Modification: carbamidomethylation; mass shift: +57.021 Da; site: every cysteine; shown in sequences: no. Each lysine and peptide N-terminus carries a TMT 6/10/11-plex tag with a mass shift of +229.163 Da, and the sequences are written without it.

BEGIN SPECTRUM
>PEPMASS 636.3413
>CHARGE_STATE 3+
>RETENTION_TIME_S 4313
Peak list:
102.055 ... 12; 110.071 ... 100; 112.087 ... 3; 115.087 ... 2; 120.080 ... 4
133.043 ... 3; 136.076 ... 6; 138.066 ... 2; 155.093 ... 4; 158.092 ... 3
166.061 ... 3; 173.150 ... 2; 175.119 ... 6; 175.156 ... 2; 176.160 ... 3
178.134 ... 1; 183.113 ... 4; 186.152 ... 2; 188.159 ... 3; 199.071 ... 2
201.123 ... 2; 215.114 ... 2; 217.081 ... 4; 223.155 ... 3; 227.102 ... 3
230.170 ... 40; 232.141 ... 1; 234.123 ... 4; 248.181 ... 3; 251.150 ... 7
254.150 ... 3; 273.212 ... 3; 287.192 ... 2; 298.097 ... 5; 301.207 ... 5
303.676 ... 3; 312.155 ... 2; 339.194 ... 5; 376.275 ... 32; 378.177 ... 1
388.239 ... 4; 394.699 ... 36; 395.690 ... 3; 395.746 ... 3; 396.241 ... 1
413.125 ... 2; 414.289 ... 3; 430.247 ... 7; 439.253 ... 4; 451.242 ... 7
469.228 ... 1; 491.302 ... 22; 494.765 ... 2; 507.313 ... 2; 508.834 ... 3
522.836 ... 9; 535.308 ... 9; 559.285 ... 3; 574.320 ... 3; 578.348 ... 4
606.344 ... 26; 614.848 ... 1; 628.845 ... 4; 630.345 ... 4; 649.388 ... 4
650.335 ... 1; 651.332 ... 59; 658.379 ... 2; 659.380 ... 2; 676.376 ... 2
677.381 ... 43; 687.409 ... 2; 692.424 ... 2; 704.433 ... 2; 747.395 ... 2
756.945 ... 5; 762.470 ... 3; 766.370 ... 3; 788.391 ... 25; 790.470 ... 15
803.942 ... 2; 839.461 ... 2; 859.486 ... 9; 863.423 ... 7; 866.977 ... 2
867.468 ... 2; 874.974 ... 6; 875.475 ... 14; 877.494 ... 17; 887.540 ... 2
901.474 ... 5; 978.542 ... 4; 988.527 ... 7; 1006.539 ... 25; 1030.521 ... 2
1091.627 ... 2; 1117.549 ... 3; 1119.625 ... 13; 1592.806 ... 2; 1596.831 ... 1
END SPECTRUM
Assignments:
| m/z | ion |
|---|---|
| 376.275 | y1 |
| 491.302 | y2 |
| 651.332 | y3 |
| 788.391 | y4 |
| 394.699 | y4^2 |
| 901.474 | y5 |
| 451.242 | y5^2 |
| 1030.521 | y6 |
| 1117.549 | y7 |
| 287.192 | b1 |
| 388.239 | b2 |
| 535.308 | b3 |
| 606.344 | b4 |
| 677.381 | b5 |
| 790.470 | b6 |
| 877.494 | b7 |
| 1006.539 | b8 |
| 1119.625 | b9 |
| 628.845 | b10^2 |
| 766.370 | b12^2 |
| 859.486 | b7-H2O |
| 988.527 | b8-H2O |
| 507.313 | a3 |
| 578.348 | a4 |
| 649.388 | a5 |
| 762.470 | a6 |
| 978.542 | a8 |
| 1091.627 | a9 |
| 183.113 | LS-H2O internal |
| 199.071 | SE-H2O internal |
| 201.123 | LS internal |
| 217.081 | SE internal |
| 223.155 | LH-CO internal |
| 251.150 | LH internal |
| 298.097 | HC internal |
| 413.125 | HCD internal |
| 102.055 | immonium E |
| 110.071 | immonium H |
| 120.080 | immonium F |
| 133.043 | immonium C(cam) |
| 230.170 | cleaved tag |
Top hit: GTFAALSELHCDK (prob. 99%)
Modifications: only the fixed ones; Formula: C78[13C]8H137N19[15N]2O25S; Monoisotopic mass: 1906.0024 Da; Explained intensity: 76%; Cleavages seen: 12 of 12; Protein: Hemoglobin subunit beta (HBB, P02070); Protein positions: 82-94; Taxon: Bos taurus; Measured neutral mass: 1906.002 Da; Residues the ladder does not order: none

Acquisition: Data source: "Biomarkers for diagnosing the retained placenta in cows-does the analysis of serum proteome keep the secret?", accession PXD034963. The material is from Bos taurus. Sample conditions: material: serum; time: 12-24 h after calving; mixed groups: retained placenta and physiologic puerperium samples plus pooled internal standard. The proteins were cleaved with trypsin. Analysis was carried out on Q Exactive.